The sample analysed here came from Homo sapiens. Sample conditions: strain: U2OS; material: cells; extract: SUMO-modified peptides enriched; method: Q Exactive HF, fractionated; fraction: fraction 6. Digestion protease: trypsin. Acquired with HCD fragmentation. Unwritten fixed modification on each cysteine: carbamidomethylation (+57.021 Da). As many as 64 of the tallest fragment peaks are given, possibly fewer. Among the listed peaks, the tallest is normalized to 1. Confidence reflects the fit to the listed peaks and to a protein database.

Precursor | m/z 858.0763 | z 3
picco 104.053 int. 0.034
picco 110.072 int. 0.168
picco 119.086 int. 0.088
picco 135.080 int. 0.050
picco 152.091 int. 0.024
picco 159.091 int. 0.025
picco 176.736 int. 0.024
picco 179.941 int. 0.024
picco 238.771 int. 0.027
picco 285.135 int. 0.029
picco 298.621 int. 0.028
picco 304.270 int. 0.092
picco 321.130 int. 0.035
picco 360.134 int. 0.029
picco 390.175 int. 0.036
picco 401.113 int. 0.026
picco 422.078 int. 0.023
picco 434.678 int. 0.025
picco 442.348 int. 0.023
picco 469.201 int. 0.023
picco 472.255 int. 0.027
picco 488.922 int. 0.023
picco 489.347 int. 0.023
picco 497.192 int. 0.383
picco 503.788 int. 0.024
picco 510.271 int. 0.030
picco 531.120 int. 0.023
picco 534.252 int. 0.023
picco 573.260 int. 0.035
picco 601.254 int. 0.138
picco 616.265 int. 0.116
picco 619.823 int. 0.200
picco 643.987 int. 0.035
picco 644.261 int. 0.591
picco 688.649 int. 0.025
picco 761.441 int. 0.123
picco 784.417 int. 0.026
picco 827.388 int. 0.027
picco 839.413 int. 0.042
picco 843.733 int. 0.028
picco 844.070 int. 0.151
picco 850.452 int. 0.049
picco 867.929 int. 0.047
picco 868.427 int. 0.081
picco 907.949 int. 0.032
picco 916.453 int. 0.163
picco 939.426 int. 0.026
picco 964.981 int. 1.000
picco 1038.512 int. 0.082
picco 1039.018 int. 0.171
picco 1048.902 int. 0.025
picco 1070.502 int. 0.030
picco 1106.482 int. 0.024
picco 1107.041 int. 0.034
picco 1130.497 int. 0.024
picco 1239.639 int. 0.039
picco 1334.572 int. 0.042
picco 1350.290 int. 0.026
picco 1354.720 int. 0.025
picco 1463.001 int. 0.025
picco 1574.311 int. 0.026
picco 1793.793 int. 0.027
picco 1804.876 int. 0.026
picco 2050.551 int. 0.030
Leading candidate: [Carbamyl]-GMQHFPPGPGGPMPGPHGGPGGPVGPR (0.90)
Formula: C113H166N36O30S2
Precursor error: +2.3 ppm
Share of listed intensity explained: 67%
Protein match: Serine/threonine-protein phosphatase 1 regulatory subunit 10 (PPP1R10, Q96QC0)
Protein positions: 639-665
Fragment matches:
picco 104.053 int. 0.034 = immonium M
picco 110.072 int. 0.168 = immonium H
picco 119.086 int. 0.088 = none
picco 135.080 int. 0.050 = none
picco 152.091 int. 0.024 = none
picco 159.091 int. 0.025 = none
picco 176.736 int. 0.024 = none
picco 179.941 int. 0.024 = none
picco 238.771 int. 0.027 = none
picco 285.135 int. 0.029 = internal HF
picco 298.621 int. 0.028 = none
picco 304.270 int. 0.092 = none
picco 321.130 int. 0.035 = none
picco 360.134 int. 0.029 = b3
picco 390.175 int. 0.036 = none
picco 401.113 int. 0.026 = none
picco 422.078 int. 0.023 = none
picco 434.678 int. 0.025 = none
picco 442.348 int. 0.023 = none
picco 469.201 int. 0.023 = none
picco 472.255 int. 0.027 = none
picco 488.922 int. 0.023 = none
picco 489.347 int. 0.023 = none
picco 497.192 int. 0.383 = b4
picco 503.788 int. 0.024 = none
picco 510.271 int. 0.030 = none
picco 531.120 int. 0.023 = none
picco 534.252 int. 0.023 = none
picco 573.260 int. 0.035 = none
picco 601.254 int. 0.138 = none
picco 616.265 int. 0.116 = a5
picco 619.823 int. 0.200 = y14(2+)
picco 643.987 int. 0.035 = none
picco 644.261 int. 0.591 = b5
picco 688.649 int. 0.025 = none
picco 761.441 int. 0.123 = none
picco 784.417 int. 0.026 = none
picco 827.388 int. 0.027 = none
picco 839.413 int. 0.042 = y19(2+)
picco 843.733 int. 0.028 = none
picco 844.070 int. 0.151 = none
picco 850.452 int. 0.049 = y10
picco 867.929 int. 0.047 = y20(2+)
picco 868.427 int. 0.081 = y20(2+) 13C
picco 907.949 int. 0.032 = y21-NH3(2+)
picco 916.453 int. 0.163 = y21(2+)
picco 939.426 int. 0.026 = none
picco 964.981 int. 1.000 = y22(2+)
picco 1038.512 int. 0.082 = y23(2+)
picco 1039.018 int. 0.171 = y23(2+) 13C
picco 1048.902 int. 0.025 = none
picco 1070.502 int. 0.030 = none
picco 1106.482 int. 0.024 = b11
picco 1107.041 int. 0.034 = y24(2+)
picco 1130.497 int. 0.024 = none
picco 1239.639 int. 0.039 = none
picco 1334.572 int. 0.042 = b13
picco 1350.290 int. 0.026 = none
picco 1354.720 int. 0.025 = none
picco 1463.001 int. 0.025 = none
picco 1574.311 int. 0.026 = none
picco 1793.793 int. 0.027 = none
picco 1804.876 int. 0.026 = none
picco 2050.551 int. 0.030 = none